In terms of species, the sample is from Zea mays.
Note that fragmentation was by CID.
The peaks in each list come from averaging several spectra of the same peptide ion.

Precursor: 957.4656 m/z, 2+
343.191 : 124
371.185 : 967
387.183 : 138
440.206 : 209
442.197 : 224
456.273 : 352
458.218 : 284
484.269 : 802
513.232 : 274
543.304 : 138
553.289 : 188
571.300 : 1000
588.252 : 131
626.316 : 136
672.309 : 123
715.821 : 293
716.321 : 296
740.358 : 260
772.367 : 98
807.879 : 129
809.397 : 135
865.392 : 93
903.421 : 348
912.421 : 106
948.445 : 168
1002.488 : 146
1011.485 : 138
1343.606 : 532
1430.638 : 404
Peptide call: ALDAISPDEVYNLAAQSH
Estimated confidence: secure, 99%
Other contenders: none found
PTMs: none
Intensity explained: 91%
Bonds covered: 11 of 17
Residues the ladder does not order: A1-L2, P7-E9, A15-H18
Ion assignments: 343.19 -> a4, 371.19 -> b4, 387.18 -> int(DAIS), 442.20 -> y4, 456.27 -> a5, 484.27 -> b5, 513.23 -> y5, 543.30 -> a6, 553.29 -> b6-H2O, 571.30 -> b6, 626.32 -> y6, 672.31 -> y12^2, 715.82 -> y13^2, 716.32 -> y13^2+i, 740.36 -> y7, 772.37 -> y14^2, 807.88 -> y15^2, 865.39 -> y16^2, 903.42 -> y8, 912.42 -> b9, 948.45 -> parent-H2O^2, 1002.49 -> y9, 1011.49 -> b10, 1343.61 -> y12, 1430.64 -> y13